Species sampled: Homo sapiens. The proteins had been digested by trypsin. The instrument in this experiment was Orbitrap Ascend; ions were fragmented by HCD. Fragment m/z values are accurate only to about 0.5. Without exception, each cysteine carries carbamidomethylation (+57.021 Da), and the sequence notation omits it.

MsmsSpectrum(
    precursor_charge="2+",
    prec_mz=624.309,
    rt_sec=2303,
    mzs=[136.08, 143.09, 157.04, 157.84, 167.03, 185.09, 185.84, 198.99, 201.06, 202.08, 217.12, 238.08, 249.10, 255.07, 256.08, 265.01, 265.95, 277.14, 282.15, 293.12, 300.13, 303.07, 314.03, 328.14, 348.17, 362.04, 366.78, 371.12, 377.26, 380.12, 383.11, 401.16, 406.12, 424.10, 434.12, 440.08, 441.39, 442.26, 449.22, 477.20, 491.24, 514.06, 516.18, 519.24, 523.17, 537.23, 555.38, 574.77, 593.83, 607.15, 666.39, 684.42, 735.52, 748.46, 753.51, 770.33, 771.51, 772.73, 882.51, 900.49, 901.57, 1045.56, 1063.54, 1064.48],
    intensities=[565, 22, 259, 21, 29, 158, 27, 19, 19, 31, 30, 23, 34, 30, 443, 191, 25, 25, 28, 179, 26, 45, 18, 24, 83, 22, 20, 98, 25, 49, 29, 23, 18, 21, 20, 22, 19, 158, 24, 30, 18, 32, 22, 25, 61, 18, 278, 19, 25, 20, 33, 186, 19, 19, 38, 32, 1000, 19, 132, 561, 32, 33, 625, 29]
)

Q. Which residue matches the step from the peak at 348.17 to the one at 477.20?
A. The spacing comes out at 129.03. That corresponds to glutamate (E), residue mass 129.04.

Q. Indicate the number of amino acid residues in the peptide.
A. Residues: 11.

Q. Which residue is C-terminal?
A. R, that is, arginine.

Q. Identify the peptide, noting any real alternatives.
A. {"ALYESELADAR(+10)": 0.99}

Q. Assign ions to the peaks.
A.
m/z 256.08: y2
m/z 371.12: y3
m/z 442.26: y4
m/z 555.38: y5
m/z 684.42: y6
m/z 771.51: y7
m/z 900.49: y8
m/z 1063.54: y9
m/z 348.17: b3
m/z 477.20: b4
m/z 666.39: y6-H2O
m/z 753.51: y7-H2O
m/z 882.51: y8-H2O
m/z 157.04: a2
m/z 449.22: a4
m/z 185.09: y1 or b2
m/z 136.08: imm(Y)
m/z 901.57: y8 13C
m/z 1064.48: y9 13C

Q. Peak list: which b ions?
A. b3 and b4.